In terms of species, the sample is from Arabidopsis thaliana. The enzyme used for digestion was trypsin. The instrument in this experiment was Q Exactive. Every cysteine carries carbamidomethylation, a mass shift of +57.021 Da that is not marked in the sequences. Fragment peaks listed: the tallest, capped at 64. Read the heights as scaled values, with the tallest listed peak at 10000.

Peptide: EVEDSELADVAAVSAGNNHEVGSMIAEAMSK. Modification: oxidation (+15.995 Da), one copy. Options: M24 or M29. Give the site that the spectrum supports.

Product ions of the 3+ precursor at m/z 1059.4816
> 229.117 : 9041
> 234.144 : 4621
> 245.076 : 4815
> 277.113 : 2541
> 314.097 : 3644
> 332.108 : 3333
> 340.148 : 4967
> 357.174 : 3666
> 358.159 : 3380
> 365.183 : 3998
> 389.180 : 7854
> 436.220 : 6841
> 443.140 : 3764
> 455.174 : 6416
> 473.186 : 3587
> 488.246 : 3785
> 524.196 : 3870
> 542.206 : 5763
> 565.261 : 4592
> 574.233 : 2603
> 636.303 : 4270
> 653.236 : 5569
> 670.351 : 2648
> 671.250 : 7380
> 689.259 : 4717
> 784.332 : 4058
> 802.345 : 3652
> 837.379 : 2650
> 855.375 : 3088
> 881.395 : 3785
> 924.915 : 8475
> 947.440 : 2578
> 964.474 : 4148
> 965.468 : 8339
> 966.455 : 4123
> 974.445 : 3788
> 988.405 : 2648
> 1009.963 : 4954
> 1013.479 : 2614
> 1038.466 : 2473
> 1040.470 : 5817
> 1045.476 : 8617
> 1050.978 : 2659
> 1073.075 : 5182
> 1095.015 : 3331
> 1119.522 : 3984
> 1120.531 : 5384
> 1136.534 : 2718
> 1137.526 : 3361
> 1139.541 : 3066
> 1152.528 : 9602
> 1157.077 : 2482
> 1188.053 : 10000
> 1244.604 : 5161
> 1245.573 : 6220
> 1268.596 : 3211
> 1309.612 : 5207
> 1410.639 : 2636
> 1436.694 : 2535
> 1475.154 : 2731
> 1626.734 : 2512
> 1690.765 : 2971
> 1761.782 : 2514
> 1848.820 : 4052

EVEDSELADVAAVSAGNNHEVGSM[Oxidation]IAEAMSK, modified at M24. Fits M24, not M29: y4 at 436.220, y5 at 565.261 and y6 at 636.303.

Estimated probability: 99%
Explained peaks:
234.144 → y2
365.183 → y3
436.220 → y4
565.261 → y5
636.303 → y6
1040.470 → y10
1139.541 → y11
1761.782 → y17
881.395 → y17^2
1848.820 → y18
924.915 → y18^2
974.445 → y19^2
1009.963 → y20^2
1045.476 → y21^2
1095.015 → y22^2
1152.528 → y23^2
1188.053 → y24^2
229.117 → b2
358.159 → b3
473.186 → b4
689.259 → b6
802.345 → b7
988.405 → b9
1013.479 → y21-64^2
1120.531 → y23-64^2
340.148 → b3-18
455.174 → b4-18
542.206 → b5-18
671.250 → b6-18
784.332 → b7-18
855.375 → b8-18
245.076 → int(ED)
314.097 → int(EDS-18)
332.108 → int(EDS)
357.174 → int(ADVA)